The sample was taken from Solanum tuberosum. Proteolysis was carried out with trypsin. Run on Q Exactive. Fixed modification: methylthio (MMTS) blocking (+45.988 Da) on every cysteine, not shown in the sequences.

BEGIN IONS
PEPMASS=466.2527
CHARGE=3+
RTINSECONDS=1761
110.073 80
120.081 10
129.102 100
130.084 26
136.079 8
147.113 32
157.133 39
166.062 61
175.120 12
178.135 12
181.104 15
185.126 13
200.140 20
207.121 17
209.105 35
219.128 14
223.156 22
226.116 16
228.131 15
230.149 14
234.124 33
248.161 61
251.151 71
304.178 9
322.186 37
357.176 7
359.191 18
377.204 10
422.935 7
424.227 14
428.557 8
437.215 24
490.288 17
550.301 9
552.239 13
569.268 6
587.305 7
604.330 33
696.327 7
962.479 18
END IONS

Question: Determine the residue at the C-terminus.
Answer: Lysine, K.

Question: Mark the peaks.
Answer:
129.102	y1-H2O
110.073	H immonium
251.151	b2
248.161	y2
322.186	b3
209.105	int HA
604.330	y5
147.113	y1
130.084	y1-NH3
437.215	int HAID
223.156	a2
962.479	y8
359.191	y3-H2O
490.288	y4
424.227	y7^2+
230.149	y2-H2O
377.204	y3
550.301	b5
304.178	b3-H2O
428.557	y11^3+
587.305	y5-NH3
357.176	int NLE

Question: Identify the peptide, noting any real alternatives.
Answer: {"IHAIDDKNLETK": "99%"}